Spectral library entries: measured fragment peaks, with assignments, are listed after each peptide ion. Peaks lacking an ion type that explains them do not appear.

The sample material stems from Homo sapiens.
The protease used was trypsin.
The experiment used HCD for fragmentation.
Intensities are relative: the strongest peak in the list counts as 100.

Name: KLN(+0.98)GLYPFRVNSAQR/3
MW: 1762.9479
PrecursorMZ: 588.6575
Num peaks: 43
101.071 2 Q immonium
101.108 7 a1
112.087 2 R-NH3 immonium
120.081 6 F immonium
136.075 14 Y immonium
158.092 2 y1-NH3
175.119 15 y1
199.107 4 b4-NH3++
214.191 2 a2
224.175 6 b2-H2O
225.160 4 b2-NH3
242.186 8 b2
286.139 5 int LN(+0.98)G
339.203 3 b3-H2O
340.188 2 b3-NH3
357.213 13 b3
449.203 2 int N(+0.98)GLY
461.246 2 y4
529.277 5 y9-NH3++
537.794 10 y9++
575.289 2 y5
582.652 2 parent-H2O+++
582.982 11 parent-NH3+++
610.808 4 y10-NH3++
619.322 6 y10++
674.358 3 y6
675.864 3 y11++
690.381 2 b6
695.871 1 b12++
696.368 2 b12++ M+1
704.377 70 y12++
752.883 4 y13-H2O++
753.381 11 y13-NH3++
761.890 100 y13++
809.424 3 y14-H2O++
809.924 4 y14-NH3++
813.431 2 y7-NH3
818.432 55 y14++
960.497 1 y8-NH3
961.497 1 y8-NH3 M+1
1057.551 8 y9-NH3
1220.610 1 y10-NH3
1221.604 2 y10-NH3 M+1
Estimated probability: 0.99

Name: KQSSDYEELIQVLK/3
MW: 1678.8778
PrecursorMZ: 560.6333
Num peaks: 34
101.071 9 Q immonium
102.056 34 E immonium
120.081 48 b2-H2O++
129.102 64 y1-H2O
130.086 28 y1-NH3
136.076 100 Y immonium
147.113 35 y1
185.165 15 int VL-CO
200.139 4 int QV-CO
213.160 11 int VL
215.138 14 int EL-CO
228.135 13 int QV
240.135 10 b2-NH3
242.150 24 int IQ
243.134 12 int EL
244.165 4 y4++
257.161 4 b2
260.197 14 y2
341.219 10 int IQV
355.233 12 int LIQ
359.267 14 y3
418.157 4 int QSSD
454.304 4 int LIQV
469.315 8 y4-H2O
470.298 8 y4-NH3
484.278 3 int ELIQ
487.323 16 y4
546.252 34 b5
600.406 23 y5
709.315 14 b6
713.493 13 y6
838.358 11 b7
842.530 12 y7
967.397 10 b8
Estimated probability: 0.99